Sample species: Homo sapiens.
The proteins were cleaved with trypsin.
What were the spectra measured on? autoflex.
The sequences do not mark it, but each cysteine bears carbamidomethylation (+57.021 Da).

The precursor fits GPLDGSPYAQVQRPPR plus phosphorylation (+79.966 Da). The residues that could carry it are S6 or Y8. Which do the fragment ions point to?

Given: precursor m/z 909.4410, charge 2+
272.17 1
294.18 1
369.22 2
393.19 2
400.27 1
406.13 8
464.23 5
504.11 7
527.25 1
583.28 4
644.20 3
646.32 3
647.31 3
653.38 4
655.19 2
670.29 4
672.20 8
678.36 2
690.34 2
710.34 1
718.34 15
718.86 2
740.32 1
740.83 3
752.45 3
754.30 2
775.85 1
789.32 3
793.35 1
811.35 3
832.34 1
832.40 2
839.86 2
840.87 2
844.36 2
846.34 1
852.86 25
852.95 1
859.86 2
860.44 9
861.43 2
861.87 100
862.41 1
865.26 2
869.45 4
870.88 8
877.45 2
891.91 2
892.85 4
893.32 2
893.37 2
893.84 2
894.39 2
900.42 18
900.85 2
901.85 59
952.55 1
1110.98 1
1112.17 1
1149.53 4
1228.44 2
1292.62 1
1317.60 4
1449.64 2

There is a fit between b6 at 527.25 and y10^2 at 646.32 and Y8, and none between b6 at 527.25 and y10^2 at 646.32 and S6. The modification sits at Y8, so the peptide is GPLDGSPY(ph)AQVQRPPR.

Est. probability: 0.98
Peaks accounted for: 272.17 -> y2 | 369.22 -> y3 | 653.38 -> y5 | 752.45 -> y6 | 646.32 -> y10^2 | 718.34 -> y12^2 | 775.85 -> y13^2 | 832.40 -> y14^2 | 527.25 -> b6 | 1449.64 -> b13 | 860.44 -> precursor-H3PO4^2 | 900.42 -> precursor-H2O^2